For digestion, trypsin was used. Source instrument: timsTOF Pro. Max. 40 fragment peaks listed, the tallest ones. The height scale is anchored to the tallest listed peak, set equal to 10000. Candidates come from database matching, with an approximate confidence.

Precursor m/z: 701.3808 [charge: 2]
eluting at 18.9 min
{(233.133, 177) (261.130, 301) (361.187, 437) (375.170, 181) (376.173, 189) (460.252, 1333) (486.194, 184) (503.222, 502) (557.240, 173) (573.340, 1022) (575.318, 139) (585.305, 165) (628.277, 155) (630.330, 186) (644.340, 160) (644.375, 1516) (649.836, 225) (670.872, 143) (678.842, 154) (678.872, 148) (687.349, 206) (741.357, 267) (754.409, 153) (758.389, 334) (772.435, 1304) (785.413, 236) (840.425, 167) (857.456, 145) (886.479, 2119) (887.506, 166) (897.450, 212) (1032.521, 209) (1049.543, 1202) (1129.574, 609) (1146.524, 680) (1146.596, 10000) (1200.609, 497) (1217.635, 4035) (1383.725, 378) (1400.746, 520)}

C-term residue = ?
R, that is, arginine.

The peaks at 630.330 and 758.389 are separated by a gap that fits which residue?
The gap equals 128.059 and corresponds to glutamine (Q), which has a residue mass of 128.059.

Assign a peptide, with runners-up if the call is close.
ALAPYNQAIVADR
ID confidence: 99%
Also possible: nothing close

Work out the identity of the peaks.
{"y3": 361.19, "internal-PYN": 375.17, "y4": 460.25, "y5": 573.34, "b6": 630.33, "y6": 644.38, "internal-PYNQAI": 687.35, "b7-NH3": 741.36, "b7": 758.39, "y7": 772.44, "y8": 886.48, "y9-NH3": 1032.52, "y9": 1049.54, "y10-NH3": 1129.57, "y10": 1146.60, "y11-NH3": 1200.61, "y11": 1217.64}